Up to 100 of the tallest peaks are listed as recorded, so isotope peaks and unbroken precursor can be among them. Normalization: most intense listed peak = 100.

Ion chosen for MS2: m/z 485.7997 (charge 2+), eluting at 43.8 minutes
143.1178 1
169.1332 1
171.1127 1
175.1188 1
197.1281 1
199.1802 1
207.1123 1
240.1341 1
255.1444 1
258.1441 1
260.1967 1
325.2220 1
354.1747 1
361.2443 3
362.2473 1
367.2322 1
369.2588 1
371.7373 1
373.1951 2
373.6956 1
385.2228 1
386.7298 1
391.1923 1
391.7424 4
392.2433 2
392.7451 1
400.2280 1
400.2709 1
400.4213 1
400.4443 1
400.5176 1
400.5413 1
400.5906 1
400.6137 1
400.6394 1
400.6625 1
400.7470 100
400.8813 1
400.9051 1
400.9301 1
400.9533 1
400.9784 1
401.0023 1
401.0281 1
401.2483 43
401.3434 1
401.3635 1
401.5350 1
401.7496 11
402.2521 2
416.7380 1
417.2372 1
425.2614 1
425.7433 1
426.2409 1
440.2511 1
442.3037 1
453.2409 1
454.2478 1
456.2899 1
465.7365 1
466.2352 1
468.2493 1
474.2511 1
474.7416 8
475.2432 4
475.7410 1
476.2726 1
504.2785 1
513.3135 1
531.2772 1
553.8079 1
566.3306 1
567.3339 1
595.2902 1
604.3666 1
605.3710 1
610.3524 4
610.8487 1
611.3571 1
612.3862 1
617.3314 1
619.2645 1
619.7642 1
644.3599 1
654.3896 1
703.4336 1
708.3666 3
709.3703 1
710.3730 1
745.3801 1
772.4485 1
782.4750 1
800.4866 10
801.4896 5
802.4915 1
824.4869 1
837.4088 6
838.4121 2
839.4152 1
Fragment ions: 260.1967 = y2 +LK | 361.2443 = y3 +T | 476.2726 = y4 +D | 604.3666 = y5 +K | 703.4336 = y6 +V | 800.4866 = y7 +P | 400.7470 = y7^2+ | 171.1127 = b2 +GI | 367.2322 = b4 +PV | 610.3524 = b6 +KD | 824.4869 = b8 +TL | 782.4750 = y7-H2O | 391.7424 = y7-H2O^2+ | 143.1178 = a2 | 169.1332 = int. PV-CO | 197.1281 = int. PV | 325.2220 = int. PVK | 440.2511 = int. PVKD | 362.2473 = y3 isotope | 392.2433 = y7-H2O^2+ isotope | 392.7451 = y7-H2O^2+ 2nd isotope | 605.3710 = y5 isotope | 611.3571 = b6 isotope | 801.4896 = y7 isotope | 802.4915 = y7 2nd isotope
Hits:
#1 GIPVKDTLK	0.90
Elemental formula: C44H79N11O13 | Theoretical neutral mass: 969.5859 Da | Backbone bonds with an ion: 7 of 8 | Measured neutral mass: 969.585 Da

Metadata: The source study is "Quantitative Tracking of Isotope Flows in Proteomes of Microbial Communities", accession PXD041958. For digestion, trypsin was used. Acquired on LTQ Orbitrap Velos with CID.